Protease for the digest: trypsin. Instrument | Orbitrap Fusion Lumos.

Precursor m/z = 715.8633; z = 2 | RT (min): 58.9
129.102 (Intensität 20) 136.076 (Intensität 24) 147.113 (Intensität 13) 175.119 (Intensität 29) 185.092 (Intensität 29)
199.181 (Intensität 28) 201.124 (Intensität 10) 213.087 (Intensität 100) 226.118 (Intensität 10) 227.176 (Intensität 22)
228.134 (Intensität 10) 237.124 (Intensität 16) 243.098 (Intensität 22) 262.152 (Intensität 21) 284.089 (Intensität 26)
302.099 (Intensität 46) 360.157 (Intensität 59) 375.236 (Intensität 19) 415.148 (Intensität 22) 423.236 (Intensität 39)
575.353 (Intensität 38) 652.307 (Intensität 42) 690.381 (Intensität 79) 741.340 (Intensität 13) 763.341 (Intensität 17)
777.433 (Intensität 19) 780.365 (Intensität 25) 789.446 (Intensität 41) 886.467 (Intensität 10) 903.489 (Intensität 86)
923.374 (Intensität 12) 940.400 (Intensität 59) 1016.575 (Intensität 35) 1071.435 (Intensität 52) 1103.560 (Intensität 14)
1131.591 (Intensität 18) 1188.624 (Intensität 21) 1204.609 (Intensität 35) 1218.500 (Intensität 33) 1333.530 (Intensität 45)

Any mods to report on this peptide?
Yes. Modification(s): acetylation on the N-terminus.

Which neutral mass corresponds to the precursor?
1429.712 Da, found by subtracting 1.00728 from the m/z and multiplying the difference by 2.

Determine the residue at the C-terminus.
Residue: arginine (R).

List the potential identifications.
(ac)-AEGDLNVDSIISR
Reliability: 99%
Competing matches: -

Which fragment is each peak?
[(175.12, "y1"), (262.15, "y2"), (375.24, "y3"), (575.35, "y5"), (690.38, "y6"), (789.45, "y7"), (903.49, "y8"), (1016.58, "y9"), (1131.59, "y10"), (1188.62, "y11"), (243.10, "b2"), (415.15, "b4"), (741.34, "b7"), (886.47, "y8-NH3"), (284.09, "internal EGD-H2O"), (302.10, "internal EGD")]

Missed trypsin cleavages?
Zero missed sites.

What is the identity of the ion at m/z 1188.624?
It is y11 at m/z 1188.624: the last 11 residues (GDLNVDSIISR), charge 1+.

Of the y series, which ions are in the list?
y1, y2, y3, y5, y6, y7, y8, y9, y10 and y11.